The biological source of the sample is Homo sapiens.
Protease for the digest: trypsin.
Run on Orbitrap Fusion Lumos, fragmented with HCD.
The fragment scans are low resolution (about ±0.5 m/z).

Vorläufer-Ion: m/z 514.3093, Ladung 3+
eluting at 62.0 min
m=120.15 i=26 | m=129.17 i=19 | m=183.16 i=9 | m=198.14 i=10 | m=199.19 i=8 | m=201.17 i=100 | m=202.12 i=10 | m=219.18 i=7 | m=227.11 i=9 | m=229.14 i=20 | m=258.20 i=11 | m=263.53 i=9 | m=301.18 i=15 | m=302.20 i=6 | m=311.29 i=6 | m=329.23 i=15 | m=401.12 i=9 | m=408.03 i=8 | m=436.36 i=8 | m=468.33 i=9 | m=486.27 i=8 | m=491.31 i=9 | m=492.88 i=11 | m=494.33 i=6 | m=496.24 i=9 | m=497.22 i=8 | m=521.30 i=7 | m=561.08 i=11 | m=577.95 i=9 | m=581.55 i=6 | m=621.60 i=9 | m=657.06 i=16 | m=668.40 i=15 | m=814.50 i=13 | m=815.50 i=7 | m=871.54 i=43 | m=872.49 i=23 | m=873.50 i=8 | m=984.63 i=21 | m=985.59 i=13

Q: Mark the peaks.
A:
y4+	491.31
y7+ +PLI	814.50
y7++	408.03
y8+ +G	871.54
y8++	436.36
y9+ +I	984.63
y9++	492.88
y9+++	329.23
y11++ +GL	577.95
y12++ +S	621.60
y13++ +A	657.06
b2+ +DI	229.14
y1-H2O+	129.17
y2-NH3+	258.20
a2+	201.17
y7+ iso1	815.50
y8+ iso1	872.49
y9+ iso1	985.59

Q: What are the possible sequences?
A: {"DIASGLIGPLIICKK": "firm"}

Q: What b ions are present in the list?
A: b2.

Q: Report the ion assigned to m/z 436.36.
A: m/z: 436.36 | Ion: y8++ | Description: the last 8 residues (GPLIICKK), charge 2+